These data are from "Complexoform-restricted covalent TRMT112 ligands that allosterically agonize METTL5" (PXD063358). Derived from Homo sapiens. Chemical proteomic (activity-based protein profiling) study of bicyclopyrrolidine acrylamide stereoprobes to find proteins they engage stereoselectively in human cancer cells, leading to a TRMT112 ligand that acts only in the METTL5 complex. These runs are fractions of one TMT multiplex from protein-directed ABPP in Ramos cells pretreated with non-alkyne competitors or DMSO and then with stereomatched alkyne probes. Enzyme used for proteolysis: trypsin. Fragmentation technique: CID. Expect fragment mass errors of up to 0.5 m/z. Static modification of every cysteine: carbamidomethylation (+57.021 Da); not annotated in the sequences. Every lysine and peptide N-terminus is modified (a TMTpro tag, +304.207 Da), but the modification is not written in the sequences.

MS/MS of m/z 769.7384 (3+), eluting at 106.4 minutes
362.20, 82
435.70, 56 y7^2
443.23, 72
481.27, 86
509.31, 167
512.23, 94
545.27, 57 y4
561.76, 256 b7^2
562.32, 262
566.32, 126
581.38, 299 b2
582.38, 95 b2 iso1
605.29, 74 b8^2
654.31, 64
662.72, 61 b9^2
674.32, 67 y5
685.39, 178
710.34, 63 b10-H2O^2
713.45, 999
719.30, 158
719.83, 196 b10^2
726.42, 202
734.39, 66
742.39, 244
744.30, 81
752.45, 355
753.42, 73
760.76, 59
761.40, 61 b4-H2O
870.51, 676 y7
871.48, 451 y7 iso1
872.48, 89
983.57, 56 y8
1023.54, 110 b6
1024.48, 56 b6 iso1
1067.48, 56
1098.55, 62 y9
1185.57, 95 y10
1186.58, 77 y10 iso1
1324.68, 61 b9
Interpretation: YIPTEDVSDLPVEEQLR, 0.99
Elemental formula: C96[13C]7H164N22[15N]2O35
Mass error: -1.4 ppm
Explained intensity: 45%
Cleavages seen: 8 of 16
Order not fixed by the main ion series: Y1-I2, P3-D6, P11-V12, E14-R17